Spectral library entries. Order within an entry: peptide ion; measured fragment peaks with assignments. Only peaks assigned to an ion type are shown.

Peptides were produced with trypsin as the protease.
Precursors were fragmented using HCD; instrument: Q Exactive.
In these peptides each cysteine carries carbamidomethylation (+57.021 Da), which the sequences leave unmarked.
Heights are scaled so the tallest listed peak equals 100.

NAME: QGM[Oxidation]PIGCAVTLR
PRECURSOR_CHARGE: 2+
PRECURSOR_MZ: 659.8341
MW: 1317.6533
101.071   16 a1; 175.119   18 y1; 186.087   12 b2; 215.139   10 int. TL; 269.125   11 b3-CH4SO
288.202   20 y2; 315.111   13 b3-H2O; 316.096   35 b3-NH3; 333.122   29 b3; 389.251   12 y3
493.776   31 y9 2+; 559.357   8 y5; 627.837   14 precursor-CH4SO 2+; 650.834   44 precursor-H2O 2+; 719.385   9 y6
776.407   73 y7; 986.544   100 y9
END
Reliability: 0.99